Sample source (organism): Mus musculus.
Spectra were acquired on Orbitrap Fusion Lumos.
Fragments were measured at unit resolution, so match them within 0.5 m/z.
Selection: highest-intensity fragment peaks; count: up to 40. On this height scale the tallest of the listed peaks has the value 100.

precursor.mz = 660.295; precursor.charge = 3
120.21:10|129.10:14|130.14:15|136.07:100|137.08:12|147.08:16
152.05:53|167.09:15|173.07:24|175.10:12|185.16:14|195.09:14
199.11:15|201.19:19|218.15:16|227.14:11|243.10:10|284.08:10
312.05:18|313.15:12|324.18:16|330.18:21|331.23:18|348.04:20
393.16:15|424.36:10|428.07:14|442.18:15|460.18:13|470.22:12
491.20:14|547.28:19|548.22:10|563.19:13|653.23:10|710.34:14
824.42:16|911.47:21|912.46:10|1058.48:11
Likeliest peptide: LSTEPS(ph)PEFSNYSEIAK (0.85); alternatively LST(ph)EPSPEFSNYSEIAK (0.05)
Positional isomers that this scan does not fully resolve.
Bonds covered: 11 of 16 | Protein match: Reticulon-4 (Rtn4, Q99P72) | Position in protein: 685-701 | Protein's organism: Mus musculus | Measured neutral mass: 1977.863 Da | Order not shown by the fragments: L1-S2, E4-E8
Annotated peaks, taking the likeliest candidate:
147.08 → y1+
218.15 → y2+
331.23 → y3+
460.18 → y4+
547.28 → y5+
710.34 → y6+
824.42 → y7+
911.47 → y8+
1058.48 → y9+
201.19 → b2+
152.05 → b3++
129.10 → y1-H2O+
284.08 → b3-H2O+
173.07 → a2+
120.21 → Imm-F
136.07 → Imm-Y
912.46 → y8+ isotope